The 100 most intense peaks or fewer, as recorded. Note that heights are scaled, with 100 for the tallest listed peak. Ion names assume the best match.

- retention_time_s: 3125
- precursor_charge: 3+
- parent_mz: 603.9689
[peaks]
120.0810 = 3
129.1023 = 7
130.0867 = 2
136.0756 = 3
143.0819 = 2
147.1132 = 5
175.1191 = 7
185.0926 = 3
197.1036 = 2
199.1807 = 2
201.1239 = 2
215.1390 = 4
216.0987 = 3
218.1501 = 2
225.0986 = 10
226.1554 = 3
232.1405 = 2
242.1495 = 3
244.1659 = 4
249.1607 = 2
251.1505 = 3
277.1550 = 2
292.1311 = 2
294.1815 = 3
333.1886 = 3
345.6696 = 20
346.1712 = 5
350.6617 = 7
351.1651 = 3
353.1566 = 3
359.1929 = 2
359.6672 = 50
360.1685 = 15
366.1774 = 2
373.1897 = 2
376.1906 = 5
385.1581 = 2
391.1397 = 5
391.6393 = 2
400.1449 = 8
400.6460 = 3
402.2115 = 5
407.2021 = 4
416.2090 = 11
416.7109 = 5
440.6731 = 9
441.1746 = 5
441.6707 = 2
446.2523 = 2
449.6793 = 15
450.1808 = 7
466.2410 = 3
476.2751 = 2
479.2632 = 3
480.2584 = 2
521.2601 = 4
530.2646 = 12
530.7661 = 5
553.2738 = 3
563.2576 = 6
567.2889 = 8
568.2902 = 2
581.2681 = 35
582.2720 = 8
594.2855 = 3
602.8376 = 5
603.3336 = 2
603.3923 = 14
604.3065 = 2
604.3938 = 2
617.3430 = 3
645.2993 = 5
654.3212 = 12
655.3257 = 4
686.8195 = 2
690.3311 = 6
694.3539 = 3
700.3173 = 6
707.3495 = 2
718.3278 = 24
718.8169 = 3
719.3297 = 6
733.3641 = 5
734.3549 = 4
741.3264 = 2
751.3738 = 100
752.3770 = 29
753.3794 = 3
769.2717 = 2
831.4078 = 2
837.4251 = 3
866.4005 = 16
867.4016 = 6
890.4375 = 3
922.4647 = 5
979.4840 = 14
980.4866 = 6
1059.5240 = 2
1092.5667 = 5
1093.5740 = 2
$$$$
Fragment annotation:
y1: 175.12
y2: 232.14
y3: 333.19
y4: 480.26
y5: 567.29
y6: 654.32
y7: 751.37
y7²⁺: 376.19
y8: 866.40
y9: 979.48
y10: 1092.57
b2: 225.10
b3: 353.16
b4: 466.24
b5: 581.27
b6: 718.33
b6²⁺: 359.67
b7: 831.41
b7²⁺: 416.21
b9: 1059.52
b9²⁺: 530.26
y7-H2O: 733.36
b5-H2O: 563.26
b6-H2O: 700.32
b6-H2O²⁺: 350.66
b7-H2O²⁺: 407.20
b9-H2O²⁺: 521.26
a2: 197.10
a5: 553.27
a6: 690.33
int. PS: 185.09
int. SQ: 216.10
int. QL: 242.15
int. HL: 251.15
int. LDH: 366.18
int. LDHL: 479.26
immonium F: 120.08
b6-H2O²⁺+i: 351.17
b6²⁺+i: 360.17
b7²⁺+i: 416.71
b9²⁺+i: 530.77
y5+i: 568.29
b5+i: 582.27
y6+i: 655.33
b6+i: 719.33
y7+i: 752.38
y7+2i: 753.38
y8+i: 867.40
y9+i: 980.49
y10+i: 1093.57
Peptide call: HSQLDHLLDPSSFTGR
Assignment confidence: 99%
Also possible: none in contention
Modifications: none
Molecular formula: C78H120N24O26
Monoisotopic mass: 1808.8806 Da
Explained intensity: 70%
Source protein: Adenylosuccinate lyase (ADSL, P30566)
Protein positions: 437-452
Species: Homo sapiens
Measured neutral mass: 1808.885 Da
Order not shown by the fragments: H1-S2

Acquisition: The analysed material came from Homo sapiens. Recorded for this sample: clinical group: histologically normal; time: adult; material: monocytes; extract: basic reversed-phase peptide fractionation; method: basic reversed-phase fractionation, LTQ Orbitrap Elite; fraction: 22. Fragmentation type: HCD.